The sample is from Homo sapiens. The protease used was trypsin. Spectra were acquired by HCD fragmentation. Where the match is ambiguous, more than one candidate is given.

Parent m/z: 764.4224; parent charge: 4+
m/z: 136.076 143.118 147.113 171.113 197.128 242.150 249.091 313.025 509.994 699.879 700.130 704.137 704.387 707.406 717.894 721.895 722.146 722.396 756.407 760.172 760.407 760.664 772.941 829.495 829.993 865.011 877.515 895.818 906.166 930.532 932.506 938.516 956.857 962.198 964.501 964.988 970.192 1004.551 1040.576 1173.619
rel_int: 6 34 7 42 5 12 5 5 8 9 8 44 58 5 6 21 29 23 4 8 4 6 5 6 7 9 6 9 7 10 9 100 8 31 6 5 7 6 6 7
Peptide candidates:
1. GLAPNTRLNNGSMALIIARNTSRPEFIK, probability 90%
Explained intensity: 80%; Backbone bonds with an ion: 9 of 27; From protein: Ceramide kinase-like protein (CERKL, Q49MI3); Location: 443-470; Measured neutral mass: 3053.660 Da
Fragment ions: y1 = 147.11 | y13^2 = 772.94 | y14^2 = 829.50 | y15^2 = 865.01 | y16^2 = 930.53 | y24^3 = 906.17 | y25^3 = 938.52 | y25^4 = 704.14 | y26^3 = 962.20 | y26^4 = 721.90 | b2 = 171.11 | b3 = 242.15 | b26^3 = 932.51 | b27^3 = 970.19 | y12-H2O^2 = 707.41 | a2 = 143.12 | precursor-NH3^4 = 760.17 | y25^4 13C = 704.39 | y26^4 13C = 722.15 | y26^4 13C2 = 722.40 | y14^2 13C = 829.99